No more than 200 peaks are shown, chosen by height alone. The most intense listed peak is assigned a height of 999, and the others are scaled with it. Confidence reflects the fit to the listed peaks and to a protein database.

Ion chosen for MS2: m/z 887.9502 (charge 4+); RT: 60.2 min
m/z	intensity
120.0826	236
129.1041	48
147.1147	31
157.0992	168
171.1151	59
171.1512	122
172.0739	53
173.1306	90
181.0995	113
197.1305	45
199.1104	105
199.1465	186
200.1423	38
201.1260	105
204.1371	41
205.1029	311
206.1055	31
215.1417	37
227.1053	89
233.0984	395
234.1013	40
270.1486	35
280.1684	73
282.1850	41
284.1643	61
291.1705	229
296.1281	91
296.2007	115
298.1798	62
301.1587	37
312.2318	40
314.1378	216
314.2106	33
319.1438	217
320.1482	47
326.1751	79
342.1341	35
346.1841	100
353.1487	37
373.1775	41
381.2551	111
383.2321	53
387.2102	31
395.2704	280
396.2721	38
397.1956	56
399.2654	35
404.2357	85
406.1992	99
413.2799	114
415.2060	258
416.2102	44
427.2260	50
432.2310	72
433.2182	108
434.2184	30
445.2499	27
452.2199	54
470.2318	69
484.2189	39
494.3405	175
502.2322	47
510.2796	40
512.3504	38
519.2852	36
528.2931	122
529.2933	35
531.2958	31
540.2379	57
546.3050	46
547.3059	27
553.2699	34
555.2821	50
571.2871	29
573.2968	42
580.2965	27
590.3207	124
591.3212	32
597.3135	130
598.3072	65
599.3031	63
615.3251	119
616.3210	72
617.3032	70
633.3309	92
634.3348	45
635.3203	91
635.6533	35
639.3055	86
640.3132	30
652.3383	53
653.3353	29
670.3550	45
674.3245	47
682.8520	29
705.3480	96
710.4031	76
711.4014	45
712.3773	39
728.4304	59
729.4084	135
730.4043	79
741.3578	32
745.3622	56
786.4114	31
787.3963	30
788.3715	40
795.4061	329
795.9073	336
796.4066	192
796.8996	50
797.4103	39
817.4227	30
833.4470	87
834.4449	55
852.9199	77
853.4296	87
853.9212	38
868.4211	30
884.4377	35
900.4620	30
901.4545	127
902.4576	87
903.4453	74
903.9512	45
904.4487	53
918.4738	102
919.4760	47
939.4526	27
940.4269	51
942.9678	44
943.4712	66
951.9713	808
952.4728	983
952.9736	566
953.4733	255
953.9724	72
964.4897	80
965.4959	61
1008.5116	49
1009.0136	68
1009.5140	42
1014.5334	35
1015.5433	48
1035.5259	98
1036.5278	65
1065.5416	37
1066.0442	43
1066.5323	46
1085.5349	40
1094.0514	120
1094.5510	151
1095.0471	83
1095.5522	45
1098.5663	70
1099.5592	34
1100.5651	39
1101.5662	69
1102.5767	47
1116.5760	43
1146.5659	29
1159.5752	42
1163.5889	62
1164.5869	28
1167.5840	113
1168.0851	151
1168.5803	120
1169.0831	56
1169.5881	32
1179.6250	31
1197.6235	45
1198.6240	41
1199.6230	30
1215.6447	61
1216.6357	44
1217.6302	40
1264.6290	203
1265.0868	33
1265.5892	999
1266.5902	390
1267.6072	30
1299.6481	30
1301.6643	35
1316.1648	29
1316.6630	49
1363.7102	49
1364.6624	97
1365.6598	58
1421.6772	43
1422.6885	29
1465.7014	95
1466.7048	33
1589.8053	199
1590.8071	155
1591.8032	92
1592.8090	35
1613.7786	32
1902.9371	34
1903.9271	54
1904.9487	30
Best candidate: TMISLSIGDPTVFGNLPTDPEVTQAMKDALDSGK
Assignment confidence: confident
Other candidates: none found
Modifications: none
Calculated monoisotopic mass: 3547.7426 Da
Precursor error: +8.2 ppm
Bond coverage: 28 of 33
Annotated peaks:
imm(F) 120.0826
y1-H2O+ 129.1041
y1+ 147.1147
int IG 171.1151
int GN 172.0739
int IS-CO 173.1306
int PT-H2O 181.0995
int PT 199.1104
int IS 201.1260
y2+ 204.1371
a2+ 205.1029
a2+ M+1 206.1055
int PE 227.1053
b2+ 233.0984
b2+ M+1 234.1013
int PTV-H2O 280.1684
y3+ 291.1705
int DPT-H2O 296.1281
int ISL-H2O 296.2007
int PTV 298.1798
int DPT 314.1378
int ISL 314.2106
int FGN 319.1438
int FGN M+1 320.1482
int PEV 326.1751
int DPE 342.1341
b3+ 346.1841
int SIGD 373.1775
y4+ 406.1992
b4-H2O+ 415.2060
b4-H2O+ M+1 416.2102
int LPTD 427.2260
int FGNL 432.2310
b4+ 433.2182
b4+ M+1 434.2184
int PTVF 445.2499
y5+ 519.2852
b5-H2O+ 528.2931
b5-H2O+ M+1 529.2933
int PTDPE 540.2379
b5+ 546.3050
b5+ M+1 547.3059
int PEVTQ 555.2821
y6-NH3+ 573.2968
y6+ 590.3207
y6+ M+1 591.3212
b6-H2O+ 615.3251
int PTVFGN 616.3210
b6+ 633.3309
b6+ M+1 634.3348
int PTDPEV 639.3055
int PTDPEV M+1 640.3132
y7+ 705.3480
y15++ 795.4061
y15++ M+1 795.9073
y15++ M+2 796.4066
y8+ 833.4470
y8+ M+1 834.4449
y16++ 852.9199
b9-H2O+ 900.4620
y17++ 903.4453
y17++ M+1 903.9512
y17++ M+2 904.4487
b9+ 918.4738
b9+ M+1 919.4760
y18-H2O++ 942.9678
y18-H2O++ M+1 943.4712
y18++ 951.9713
y18++ M+1 952.4728
y18++ M+2 952.9736
y18++ M+3 953.4733
y9+ 964.4897
y9+ M+1 965.4959
y19++ 1008.5116
y19++ M+1 1009.0136
y19++ M+2 1009.5140
y10+ 1035.5259
y10+ M+1 1036.5278
y20++ 1065.5416
y20++ M+1 1066.0442
y21-NH3++ 1085.5349
y21++ 1094.0514
y21++ M+1 1094.5510
y21++ M+2 1095.0471
y21++ M+3 1095.5522
b11-H2O+ 1098.5663
b11+ 1116.5760
y11-NH3+ 1146.5659
y11+ 1163.5889
y11+ M+1 1164.5869
y22++ 1167.5840
y22++ M+1 1168.0851
y22++ M+2 1168.5803
y22++ M+3 1169.0831
b12-H2O+ 1197.6235
b12-H2O+ M+1 1198.6240
b12-H2O+ M+2 1199.6230
b12+ 1215.6447
y12+ 1264.6290
y25++ 1316.1648
y25++ M+1 1316.6630
y13+ 1363.7102
y15+ 1589.8053
y15+ M+1 1590.8071
y15+ M+2 1591.8032
y15+ M+3 1592.8090
y18+ 1902.9371
y18+ M+1 1903.9271

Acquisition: The origin of the sample is Homo sapiens. Peptides were produced with trypsin as the protease. Which fragmentation method? HCD.